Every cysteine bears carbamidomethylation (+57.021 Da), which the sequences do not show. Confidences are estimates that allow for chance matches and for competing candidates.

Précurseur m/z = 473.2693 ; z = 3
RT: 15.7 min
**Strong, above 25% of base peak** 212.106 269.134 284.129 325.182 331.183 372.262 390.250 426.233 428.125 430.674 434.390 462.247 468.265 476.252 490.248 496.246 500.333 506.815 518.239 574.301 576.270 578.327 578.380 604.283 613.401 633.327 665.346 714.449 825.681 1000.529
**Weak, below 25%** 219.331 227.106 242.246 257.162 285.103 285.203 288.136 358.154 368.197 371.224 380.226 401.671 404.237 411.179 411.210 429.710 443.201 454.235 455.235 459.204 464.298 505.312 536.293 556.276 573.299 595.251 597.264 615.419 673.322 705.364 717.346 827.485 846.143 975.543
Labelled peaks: 372.262 y3 +KPK, 613.401 y5 +IQ, 714.449 y6 +T, 536.293 y9 2+ +PEM, 573.299 b5, 827.485 y7-H2O, 556.276 b5-NH3
Candidates:
* FKAPEMTIQKPK - 90%
Intensity explained: 19%; Observed mass: 1416.786 Da

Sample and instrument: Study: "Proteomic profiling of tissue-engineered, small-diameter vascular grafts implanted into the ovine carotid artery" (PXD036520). The sample was sourced from Ovis aries. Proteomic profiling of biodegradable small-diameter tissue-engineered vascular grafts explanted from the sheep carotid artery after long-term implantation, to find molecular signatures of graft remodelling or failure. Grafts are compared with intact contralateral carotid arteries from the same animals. Proteins were proteolysed with trypsin. Spectra were acquired on timsTOF Pro.